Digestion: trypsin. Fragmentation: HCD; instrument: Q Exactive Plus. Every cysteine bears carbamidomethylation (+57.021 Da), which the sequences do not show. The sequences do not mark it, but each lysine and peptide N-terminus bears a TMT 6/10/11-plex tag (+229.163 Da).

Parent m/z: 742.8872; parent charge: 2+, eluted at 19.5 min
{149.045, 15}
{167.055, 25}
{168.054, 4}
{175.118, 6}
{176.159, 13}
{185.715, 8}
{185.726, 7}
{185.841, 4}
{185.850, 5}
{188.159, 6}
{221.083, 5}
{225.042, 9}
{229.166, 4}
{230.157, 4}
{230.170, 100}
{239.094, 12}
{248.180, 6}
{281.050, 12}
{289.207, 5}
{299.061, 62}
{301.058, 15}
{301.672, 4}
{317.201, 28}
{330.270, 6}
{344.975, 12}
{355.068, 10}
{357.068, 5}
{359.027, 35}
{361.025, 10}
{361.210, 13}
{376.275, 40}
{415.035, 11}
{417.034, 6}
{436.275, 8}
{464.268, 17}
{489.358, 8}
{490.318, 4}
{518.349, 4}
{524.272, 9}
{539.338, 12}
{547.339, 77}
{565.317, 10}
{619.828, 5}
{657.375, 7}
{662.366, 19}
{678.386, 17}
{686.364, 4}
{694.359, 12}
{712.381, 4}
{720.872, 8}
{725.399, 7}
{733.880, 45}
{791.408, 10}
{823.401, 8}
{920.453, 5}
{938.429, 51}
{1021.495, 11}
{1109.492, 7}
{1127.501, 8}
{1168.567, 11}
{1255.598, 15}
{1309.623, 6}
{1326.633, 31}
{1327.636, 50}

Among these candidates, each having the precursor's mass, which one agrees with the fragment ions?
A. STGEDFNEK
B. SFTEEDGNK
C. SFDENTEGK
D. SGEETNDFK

Answer: B

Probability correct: 99%
Peak labels: y1 (376.275), y2 (490.318), y3 (547.339), y4 (662.366), y5 (791.408), y6 (920.453), y7 (1021.495), y8 (1168.567), b1 (317.201), b2 (464.268), b3 (565.317), b4 (694.359), b5 (823.401), b6 (938.429), b8 (1109.492), a1 (289.207), a2 (436.275), p-H2O^2 (733.880), whole tag (230.170)